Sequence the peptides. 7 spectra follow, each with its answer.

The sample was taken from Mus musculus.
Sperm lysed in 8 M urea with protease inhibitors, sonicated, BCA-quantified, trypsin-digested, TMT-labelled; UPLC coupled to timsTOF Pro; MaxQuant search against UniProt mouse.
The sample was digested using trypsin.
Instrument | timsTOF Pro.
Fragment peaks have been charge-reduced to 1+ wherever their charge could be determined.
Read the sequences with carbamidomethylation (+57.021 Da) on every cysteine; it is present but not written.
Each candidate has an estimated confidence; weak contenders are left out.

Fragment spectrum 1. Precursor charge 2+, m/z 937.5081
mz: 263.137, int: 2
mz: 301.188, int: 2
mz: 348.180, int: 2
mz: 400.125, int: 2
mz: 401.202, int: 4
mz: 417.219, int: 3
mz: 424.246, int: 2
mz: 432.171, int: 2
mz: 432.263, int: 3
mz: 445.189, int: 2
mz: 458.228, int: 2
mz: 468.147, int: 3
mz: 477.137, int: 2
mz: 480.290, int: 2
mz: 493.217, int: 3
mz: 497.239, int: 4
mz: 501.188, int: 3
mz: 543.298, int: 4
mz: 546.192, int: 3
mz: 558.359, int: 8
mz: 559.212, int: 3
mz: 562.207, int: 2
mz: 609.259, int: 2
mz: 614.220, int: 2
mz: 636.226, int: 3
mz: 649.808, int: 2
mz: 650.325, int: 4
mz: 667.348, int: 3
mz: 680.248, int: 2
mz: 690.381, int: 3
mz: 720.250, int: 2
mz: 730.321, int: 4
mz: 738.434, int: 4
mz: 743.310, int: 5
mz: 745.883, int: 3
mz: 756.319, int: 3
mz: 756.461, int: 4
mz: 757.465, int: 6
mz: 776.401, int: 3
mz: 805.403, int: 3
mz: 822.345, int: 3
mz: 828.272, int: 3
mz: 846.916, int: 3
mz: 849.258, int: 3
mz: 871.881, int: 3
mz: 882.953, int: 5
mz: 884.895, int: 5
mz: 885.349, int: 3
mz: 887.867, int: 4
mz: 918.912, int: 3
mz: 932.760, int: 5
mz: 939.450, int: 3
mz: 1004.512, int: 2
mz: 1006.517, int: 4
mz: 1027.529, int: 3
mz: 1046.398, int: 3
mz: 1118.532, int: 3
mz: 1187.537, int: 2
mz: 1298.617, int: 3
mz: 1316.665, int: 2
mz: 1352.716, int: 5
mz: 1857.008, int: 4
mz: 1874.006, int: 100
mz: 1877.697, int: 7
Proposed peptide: KEALTFDQANPTQILGK 90%
Formula: C83H136N22O27
Matched intensity: 45%
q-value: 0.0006
Observed mass: 1873.002 Da
Order not shown by the fragments: K1-F6, Q8-A9, P11-T12, Q13-K17
Peaks accounted for: 558.359 y(5), 756.461 y(7), 690.381 b(6), 805.403 b(7), 1004.512 b(9), 1118.532 b(10), 1316.665 b(12), 458.228 b(8)-H2O²⁺, 1298.617 b(12)-H2O, 650.325 b(12)-NH3²⁺, 301.188 a(3), 1874.006 precursor

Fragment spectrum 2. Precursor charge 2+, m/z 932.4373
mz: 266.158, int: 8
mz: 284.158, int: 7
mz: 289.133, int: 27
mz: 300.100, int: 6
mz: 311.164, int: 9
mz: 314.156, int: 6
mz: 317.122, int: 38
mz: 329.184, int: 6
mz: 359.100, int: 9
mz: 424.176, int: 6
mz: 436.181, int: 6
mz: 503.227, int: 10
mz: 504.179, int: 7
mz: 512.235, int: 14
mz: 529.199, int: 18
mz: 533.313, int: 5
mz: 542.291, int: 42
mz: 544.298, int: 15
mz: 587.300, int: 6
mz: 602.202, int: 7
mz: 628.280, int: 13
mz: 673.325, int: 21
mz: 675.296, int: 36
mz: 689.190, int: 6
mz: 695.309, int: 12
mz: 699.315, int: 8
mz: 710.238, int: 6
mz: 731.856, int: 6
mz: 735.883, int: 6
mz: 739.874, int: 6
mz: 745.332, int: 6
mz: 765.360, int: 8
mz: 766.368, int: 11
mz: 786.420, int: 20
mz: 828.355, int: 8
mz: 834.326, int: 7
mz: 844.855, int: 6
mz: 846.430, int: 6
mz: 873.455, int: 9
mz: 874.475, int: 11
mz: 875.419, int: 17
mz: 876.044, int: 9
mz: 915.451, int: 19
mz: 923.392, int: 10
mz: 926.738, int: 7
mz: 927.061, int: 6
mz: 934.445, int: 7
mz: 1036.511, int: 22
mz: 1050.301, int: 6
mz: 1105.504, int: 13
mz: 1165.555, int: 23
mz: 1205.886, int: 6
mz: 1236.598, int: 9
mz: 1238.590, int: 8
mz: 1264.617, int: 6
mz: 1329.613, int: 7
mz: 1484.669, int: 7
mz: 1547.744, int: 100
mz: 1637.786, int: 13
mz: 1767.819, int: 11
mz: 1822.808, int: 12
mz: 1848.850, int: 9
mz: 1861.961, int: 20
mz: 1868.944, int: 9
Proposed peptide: CGVPDVAEYSLMPNSPK 99%
Formula: C80H126N20O27S2
Matched intensity: 51%
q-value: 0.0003
Observed mass: 1862.860 Da
Order not shown by the fragments: C1-V3, P4-D5, P13-K17
Peaks accounted for: 542.291 y(5), 673.325 y(6), 786.420 y(7), 873.455 y(8), 1036.511 y(9), 1165.555 y(10), 1236.598 y(11), 1547.744 y(14), 317.122 b(3), 529.199 b(5), 628.280 b(6), 699.315 b(7), 828.355 b(8), 765.360 y(14)-H2O²⁺, 289.133 a(3), 512.235 int. PDVAE, 675.296 int. PDVAEY

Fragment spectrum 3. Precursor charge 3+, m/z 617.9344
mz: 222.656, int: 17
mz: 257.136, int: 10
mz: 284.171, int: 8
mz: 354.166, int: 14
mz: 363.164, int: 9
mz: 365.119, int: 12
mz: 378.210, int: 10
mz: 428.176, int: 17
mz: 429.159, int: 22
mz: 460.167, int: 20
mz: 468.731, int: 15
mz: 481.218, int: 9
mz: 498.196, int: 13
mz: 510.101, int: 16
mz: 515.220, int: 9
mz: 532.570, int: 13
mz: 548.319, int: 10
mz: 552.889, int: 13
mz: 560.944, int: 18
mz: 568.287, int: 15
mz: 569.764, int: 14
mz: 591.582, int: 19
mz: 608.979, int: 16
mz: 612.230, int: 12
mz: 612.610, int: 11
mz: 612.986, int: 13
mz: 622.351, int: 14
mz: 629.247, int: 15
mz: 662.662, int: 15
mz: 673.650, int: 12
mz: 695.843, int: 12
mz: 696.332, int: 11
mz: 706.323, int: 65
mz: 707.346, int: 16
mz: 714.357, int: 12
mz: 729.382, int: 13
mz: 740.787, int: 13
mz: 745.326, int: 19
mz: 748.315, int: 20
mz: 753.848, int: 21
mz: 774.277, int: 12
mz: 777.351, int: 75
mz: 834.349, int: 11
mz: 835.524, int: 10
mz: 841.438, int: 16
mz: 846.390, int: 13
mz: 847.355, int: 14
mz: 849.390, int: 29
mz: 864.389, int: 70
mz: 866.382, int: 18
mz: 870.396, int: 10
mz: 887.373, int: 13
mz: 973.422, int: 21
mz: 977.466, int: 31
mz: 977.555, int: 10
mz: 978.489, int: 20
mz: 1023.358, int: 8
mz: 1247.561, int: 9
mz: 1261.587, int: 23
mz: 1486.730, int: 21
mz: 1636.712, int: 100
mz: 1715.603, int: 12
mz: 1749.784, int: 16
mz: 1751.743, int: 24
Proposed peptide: TNMDEHFISAEECLR 90%
Formula: C76H118N22O28S2
Matched intensity: 35%
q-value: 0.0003
Observed mass: 1850.781 Da
Order not shown by the fragments: T1-N2, M3-E5, H6-F7, E11-R15
Peaks accounted for: 706.323 y(5), 777.351 y(6), 864.389 y(7), 977.466 y(8), 1261.587 y(10), 1636.712 y(13), 846.390 y(7)-H2O, 847.355 y(7)-NH3, 429.159 b(7)-H2O²⁺, 774.277 b(13)-NH3²⁺

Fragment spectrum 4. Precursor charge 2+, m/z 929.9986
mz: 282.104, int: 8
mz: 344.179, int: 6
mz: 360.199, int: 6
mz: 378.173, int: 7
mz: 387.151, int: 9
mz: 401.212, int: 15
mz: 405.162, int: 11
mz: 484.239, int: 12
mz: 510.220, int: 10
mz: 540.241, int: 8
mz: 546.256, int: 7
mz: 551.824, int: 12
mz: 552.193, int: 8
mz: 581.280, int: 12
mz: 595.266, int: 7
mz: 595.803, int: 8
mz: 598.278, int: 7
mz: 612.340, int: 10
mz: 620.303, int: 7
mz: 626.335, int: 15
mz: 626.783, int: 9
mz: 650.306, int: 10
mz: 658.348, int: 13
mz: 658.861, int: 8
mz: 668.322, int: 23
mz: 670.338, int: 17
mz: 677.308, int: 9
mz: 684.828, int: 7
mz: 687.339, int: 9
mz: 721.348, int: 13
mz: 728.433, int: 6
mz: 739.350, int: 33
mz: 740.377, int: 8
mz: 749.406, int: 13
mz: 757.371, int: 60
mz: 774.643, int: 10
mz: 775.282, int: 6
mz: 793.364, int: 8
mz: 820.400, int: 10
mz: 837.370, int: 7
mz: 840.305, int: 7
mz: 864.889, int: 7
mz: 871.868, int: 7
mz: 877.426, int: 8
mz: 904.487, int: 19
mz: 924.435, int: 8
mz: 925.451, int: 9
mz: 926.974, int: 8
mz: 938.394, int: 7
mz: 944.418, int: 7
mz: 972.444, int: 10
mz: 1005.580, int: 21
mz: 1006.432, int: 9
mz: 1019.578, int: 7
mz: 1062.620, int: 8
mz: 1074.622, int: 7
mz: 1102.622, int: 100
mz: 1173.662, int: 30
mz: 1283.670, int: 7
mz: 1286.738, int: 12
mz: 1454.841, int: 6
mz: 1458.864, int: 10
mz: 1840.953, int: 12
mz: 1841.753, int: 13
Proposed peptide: TTDSPALAPPSPLPLPER 90%
Formula: C83H135N21O27
Matched intensity: 41%
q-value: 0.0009
Observed mass: 1857.983 Da
Order not shown by the fragments: T1-S4, P5-A6, P10-L15, P16-R18
Peaks accounted for: 401.212 y(3), 1005.580 y(9), 1102.622 y(10), 551.824 y(10)²⁺, 1173.662 y(11), 1286.738 y(12), 1454.841 y(14), 405.162 b(4), 757.371 b(8), 387.151 b(4)-H2O, 668.322 b(7)-H2O, 739.350 b(8)-H2O

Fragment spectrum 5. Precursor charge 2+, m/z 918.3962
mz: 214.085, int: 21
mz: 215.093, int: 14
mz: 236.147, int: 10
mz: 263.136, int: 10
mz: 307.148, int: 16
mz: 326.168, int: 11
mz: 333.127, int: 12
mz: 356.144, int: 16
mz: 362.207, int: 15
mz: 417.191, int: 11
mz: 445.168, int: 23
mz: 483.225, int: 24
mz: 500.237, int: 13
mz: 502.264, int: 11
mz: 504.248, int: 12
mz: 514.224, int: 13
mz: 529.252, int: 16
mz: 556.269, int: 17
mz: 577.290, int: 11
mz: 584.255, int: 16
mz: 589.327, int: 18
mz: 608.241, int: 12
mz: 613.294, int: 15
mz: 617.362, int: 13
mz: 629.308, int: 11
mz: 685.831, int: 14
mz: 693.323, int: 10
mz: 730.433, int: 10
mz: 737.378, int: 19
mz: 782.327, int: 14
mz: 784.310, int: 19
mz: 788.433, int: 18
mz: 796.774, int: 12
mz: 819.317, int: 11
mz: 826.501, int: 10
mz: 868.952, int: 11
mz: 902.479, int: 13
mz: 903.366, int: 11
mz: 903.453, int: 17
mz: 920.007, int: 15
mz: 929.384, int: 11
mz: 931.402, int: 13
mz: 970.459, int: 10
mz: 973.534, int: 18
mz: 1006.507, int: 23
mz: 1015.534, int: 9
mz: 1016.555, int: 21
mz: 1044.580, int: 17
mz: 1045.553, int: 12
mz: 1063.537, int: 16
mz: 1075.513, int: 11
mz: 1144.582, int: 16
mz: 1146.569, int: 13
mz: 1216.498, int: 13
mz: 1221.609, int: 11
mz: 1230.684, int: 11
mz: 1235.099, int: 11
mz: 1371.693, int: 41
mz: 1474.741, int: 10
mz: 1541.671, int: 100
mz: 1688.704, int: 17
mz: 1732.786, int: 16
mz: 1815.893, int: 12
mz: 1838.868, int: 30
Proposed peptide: FM[Oxidation]PVEGMVFCSVECK 90%
Formula: C79H122N18O24S4
Matched intensity: 18%
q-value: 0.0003
Observed mass: 1834.778 Da
Order not shown by the fragments: P3-E5, G6-V8, C10-E13, C14-K15
Peaks accounted for: 307.148 y(2), 782.327 y(6), 929.384 y(7), 1216.498 y(10), 1541.671 y(13), 1688.704 y(14), 613.294 b(6)-CH4SO

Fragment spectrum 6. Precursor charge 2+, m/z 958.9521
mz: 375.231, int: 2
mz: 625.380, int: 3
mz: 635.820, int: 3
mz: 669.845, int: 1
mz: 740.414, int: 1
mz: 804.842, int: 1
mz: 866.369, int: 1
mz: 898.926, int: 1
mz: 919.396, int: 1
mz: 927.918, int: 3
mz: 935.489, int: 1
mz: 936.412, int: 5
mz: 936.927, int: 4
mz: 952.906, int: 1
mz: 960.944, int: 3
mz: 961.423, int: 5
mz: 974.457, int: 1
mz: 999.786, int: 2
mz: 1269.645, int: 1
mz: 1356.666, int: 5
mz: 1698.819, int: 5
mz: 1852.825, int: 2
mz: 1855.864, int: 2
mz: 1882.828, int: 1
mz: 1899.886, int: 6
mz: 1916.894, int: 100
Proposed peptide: MSINDSPTHGHDIHVTR 90%
Formula: C79H125N27O27S
Matched intensity: 74%
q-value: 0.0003
Observed mass: 1915.890 Da
Order not shown by the fragments: M1-S2, I3-D5, P7-H11, I13-H14, V15-R17
Peaks accounted for: 375.231 y(3), 625.380 y(5), 740.414 y(6), 1269.645 y(11), 1356.666 y(12), 1698.819 y(15), 669.845 y(12)-H2O²⁺, 1916.894 precursor

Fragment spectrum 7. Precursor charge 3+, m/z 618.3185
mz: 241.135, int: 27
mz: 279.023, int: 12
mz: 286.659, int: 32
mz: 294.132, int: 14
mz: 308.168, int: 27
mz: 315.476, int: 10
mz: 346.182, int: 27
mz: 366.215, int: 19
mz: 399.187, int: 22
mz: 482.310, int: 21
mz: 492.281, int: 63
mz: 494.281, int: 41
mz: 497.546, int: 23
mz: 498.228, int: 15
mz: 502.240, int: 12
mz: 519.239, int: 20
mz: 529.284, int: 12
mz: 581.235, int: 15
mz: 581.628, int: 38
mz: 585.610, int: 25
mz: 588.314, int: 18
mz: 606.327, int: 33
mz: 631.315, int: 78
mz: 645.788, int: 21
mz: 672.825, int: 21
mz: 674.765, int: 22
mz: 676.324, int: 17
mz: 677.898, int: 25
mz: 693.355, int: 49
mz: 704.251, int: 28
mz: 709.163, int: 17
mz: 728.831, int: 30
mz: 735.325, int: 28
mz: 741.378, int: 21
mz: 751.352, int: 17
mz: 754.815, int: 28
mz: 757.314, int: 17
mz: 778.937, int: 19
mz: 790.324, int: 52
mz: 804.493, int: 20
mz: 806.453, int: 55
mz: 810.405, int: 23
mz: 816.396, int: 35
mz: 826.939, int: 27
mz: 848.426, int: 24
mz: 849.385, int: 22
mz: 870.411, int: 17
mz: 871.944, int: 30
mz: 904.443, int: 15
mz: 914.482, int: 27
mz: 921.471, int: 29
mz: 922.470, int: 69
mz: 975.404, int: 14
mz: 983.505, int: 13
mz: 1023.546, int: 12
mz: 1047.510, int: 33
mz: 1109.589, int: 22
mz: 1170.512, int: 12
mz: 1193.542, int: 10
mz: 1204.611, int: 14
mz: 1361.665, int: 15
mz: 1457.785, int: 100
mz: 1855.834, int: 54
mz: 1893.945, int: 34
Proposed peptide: EAPTHLPSVDLSNPFTK 99%
Formula: C83H129N21O27
Matched intensity: 30%
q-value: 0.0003
Observed mass: 1851.934 Da
Order not shown by the fragments: E1-A2, P3-T4, H5-L6, P7-V9, P14-K17
Peaks accounted for: 492.281 y(4), 606.327 y(5), 693.355 y(6), 806.453 y(7), 921.471 y(8), 1204.611 y(11), 826.939 y(15)²⁺, 399.187 b(4), 1047.510 b(10), 1361.665 b(13), 588.314 y(5)-H2O, 676.324 y(6)-NH3, 904.443 y(8)-NH3, 631.315 b(6)-H2O, 914.482 b(9)-H2O, 672.825 b(13)-NH3²⁺